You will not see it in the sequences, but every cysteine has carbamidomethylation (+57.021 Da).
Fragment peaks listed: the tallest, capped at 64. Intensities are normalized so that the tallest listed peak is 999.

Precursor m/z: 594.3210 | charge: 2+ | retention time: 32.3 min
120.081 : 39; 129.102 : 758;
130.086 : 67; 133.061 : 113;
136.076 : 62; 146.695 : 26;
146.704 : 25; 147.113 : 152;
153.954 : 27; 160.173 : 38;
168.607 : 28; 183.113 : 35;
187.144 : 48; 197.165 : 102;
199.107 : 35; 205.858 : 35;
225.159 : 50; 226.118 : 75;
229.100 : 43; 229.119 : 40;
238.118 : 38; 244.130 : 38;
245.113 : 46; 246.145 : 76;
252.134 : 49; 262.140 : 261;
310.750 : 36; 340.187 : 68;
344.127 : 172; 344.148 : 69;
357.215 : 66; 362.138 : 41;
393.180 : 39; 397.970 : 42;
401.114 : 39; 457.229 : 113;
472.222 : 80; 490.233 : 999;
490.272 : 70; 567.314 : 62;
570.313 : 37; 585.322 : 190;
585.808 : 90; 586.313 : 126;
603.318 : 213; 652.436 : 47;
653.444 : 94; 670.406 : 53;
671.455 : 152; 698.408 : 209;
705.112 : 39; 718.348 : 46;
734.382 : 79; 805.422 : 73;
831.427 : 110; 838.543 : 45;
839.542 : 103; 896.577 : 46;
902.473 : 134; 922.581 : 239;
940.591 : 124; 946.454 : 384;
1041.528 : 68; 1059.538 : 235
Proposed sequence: KLDLDIPMDK
Certainty: 99%
Formula: C52H90N12O17S
Monoisotopic mass: 1186.6268 Da
Mass error: +0.6 ppm
Explained intensity: 67%
Cleavages seen: 9 of 9
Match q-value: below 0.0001
Protein: DNA-directed RNA polymerase subunit beta (rpoB, A5FIJ3)
Location: 368-377
Taxon: Flavobacterium johnsoniae
Order taken from the database: none
Peaks accounted for:
147.113 y1
262.140 y2
393.180 y3
490.233 y4
603.318 y5
718.348 y6
831.427 y7
946.454 y8
1059.538 y9
357.215 b3
585.322 b5
698.408 b6
1041.528 b9
129.102 y1-H2O
130.086 y1-NH3
244.130 y2-H2O
245.113 y2-NH3
472.222 y4-H2O
225.159 b2-NH3
340.187 b3-NH3
567.314 b5-H2O
585.808 parent-NH3(2+)
229.100 internal PM
229.119 internal LD
344.127 internal PMD
344.148 internal DLD
457.229 internal LDLD
586.313 parent-NH3(2+) 13C

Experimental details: The origin of the sample is Flavobacterium johnsoniae UW101. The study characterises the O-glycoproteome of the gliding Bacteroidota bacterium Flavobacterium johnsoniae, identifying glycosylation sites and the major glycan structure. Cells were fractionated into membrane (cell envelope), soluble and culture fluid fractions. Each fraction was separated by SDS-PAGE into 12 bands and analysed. Digestion: trypsin. Tandem mass spectra were obtained on Orbitrap Fusion Lumos.